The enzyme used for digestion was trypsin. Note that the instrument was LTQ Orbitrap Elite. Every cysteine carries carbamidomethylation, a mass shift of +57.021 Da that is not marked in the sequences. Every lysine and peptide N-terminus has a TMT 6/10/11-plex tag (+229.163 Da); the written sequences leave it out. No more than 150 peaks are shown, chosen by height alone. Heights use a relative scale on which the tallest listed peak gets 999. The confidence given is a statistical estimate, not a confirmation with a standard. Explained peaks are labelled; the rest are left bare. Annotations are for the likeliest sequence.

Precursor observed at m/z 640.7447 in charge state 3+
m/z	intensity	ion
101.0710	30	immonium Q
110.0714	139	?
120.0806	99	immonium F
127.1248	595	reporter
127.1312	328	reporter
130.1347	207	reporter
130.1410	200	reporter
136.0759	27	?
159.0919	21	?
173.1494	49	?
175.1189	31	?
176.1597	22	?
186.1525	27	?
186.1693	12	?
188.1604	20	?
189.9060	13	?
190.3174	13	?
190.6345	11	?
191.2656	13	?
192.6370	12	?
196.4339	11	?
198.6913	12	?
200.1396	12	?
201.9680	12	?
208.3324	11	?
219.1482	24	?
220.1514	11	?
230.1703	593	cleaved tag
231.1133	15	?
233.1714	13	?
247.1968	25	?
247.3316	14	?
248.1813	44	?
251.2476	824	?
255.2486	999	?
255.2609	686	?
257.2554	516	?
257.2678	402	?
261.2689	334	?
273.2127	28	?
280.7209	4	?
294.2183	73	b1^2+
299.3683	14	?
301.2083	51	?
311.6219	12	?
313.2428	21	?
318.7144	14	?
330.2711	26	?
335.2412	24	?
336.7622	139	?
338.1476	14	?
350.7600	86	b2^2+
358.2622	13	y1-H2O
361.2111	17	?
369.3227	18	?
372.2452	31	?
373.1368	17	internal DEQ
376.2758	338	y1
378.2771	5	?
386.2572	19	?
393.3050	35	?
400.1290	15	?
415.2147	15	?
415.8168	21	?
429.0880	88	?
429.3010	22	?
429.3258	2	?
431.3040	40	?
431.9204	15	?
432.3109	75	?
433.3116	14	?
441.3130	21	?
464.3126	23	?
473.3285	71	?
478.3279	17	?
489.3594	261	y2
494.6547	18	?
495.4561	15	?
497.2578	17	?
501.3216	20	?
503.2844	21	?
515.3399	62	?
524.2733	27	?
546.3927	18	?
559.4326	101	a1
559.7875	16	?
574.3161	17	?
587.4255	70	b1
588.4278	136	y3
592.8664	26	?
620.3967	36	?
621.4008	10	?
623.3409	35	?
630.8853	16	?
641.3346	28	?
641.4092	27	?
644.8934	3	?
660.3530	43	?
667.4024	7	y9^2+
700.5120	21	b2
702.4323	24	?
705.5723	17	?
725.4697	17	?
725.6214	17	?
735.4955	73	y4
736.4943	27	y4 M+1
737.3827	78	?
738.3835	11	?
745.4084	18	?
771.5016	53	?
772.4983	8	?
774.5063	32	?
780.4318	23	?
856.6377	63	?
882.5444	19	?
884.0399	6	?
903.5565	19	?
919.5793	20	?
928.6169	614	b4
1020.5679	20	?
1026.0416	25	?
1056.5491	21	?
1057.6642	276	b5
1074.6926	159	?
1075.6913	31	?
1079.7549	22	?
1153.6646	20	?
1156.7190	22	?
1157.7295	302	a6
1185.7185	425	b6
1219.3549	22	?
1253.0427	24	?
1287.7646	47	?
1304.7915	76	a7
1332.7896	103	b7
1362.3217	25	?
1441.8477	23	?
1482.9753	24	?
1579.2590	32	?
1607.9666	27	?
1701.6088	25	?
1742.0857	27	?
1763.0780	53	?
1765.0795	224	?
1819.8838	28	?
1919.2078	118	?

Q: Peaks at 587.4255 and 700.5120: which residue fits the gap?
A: Gap of 113.0865 observed, consistent with residue mass 113.0841 for leucine or isoleucine (L/I).

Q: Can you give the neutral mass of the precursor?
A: 1919.212 Da, which is the difference m/z − 1.00728 multiplied by 3.

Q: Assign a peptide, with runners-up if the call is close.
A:
1. KIIDEQFVLK 99%

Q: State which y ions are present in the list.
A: y1, y2, y3, y4 and y9.